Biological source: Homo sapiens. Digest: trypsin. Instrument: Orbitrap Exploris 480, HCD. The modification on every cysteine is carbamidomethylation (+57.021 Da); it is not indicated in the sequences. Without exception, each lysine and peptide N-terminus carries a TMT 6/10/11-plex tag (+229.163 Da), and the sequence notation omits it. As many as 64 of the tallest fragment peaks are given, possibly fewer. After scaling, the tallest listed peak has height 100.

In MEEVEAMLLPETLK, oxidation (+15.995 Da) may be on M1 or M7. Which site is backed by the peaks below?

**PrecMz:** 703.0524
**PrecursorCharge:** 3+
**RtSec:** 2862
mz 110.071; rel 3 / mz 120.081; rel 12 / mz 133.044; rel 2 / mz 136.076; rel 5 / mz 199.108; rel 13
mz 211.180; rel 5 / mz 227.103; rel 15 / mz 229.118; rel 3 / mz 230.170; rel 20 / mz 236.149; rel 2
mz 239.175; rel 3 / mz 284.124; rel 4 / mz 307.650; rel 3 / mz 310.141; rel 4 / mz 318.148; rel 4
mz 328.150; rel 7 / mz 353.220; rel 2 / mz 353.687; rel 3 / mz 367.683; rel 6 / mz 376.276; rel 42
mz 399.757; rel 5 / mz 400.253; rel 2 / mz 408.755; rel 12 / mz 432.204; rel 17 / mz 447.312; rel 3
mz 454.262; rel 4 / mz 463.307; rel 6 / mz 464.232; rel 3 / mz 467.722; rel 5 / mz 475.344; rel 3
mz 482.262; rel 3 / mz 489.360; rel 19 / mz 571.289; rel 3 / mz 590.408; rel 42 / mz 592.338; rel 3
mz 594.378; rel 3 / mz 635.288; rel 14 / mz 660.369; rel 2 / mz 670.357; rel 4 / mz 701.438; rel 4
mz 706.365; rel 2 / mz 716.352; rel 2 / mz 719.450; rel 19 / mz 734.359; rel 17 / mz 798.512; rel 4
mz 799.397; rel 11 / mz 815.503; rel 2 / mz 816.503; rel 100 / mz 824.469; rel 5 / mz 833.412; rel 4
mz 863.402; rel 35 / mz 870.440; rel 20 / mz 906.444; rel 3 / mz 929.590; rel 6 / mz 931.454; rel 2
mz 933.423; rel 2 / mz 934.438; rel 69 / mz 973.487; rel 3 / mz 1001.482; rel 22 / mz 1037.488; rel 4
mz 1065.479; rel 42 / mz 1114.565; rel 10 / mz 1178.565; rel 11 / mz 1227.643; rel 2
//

M1 is the site: M[Oxidation]EEVEAMLLPETLK. Evidence: b4+ at 734.359, b5+ at 863.402 and b6+ at 934.438. Fits M1. Does not fit M7.

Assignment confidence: 0.99
Labelled peaks:
376.28  y1+
489.36  y2+
590.41  y3+
719.45  y4+
816.50  y5+
408.76  y5++
929.59  y6+
635.29  b3+
734.36  b4+
863.40  b5+
934.44  b6+
1065.48  b7+
1178.57  b8+
701.44  y4-H2O+
571.29  b3-CH4SO+
670.36  b4-CH4SO+
716.35  b4-H2O+
870.44  b6-CH4SO+
1001.48  b7-CH4SO+
1114.57  b8-CH4SO+
1227.64  b9-CH4SO+
706.37  a4+
906.44  a6+
1037.49  a7+
199.11  PE-CO internal
227.10  PE internal
229.12  EV internal
310.14  PET-H2O internal
328.15  PET internal
230.17  cleaved tag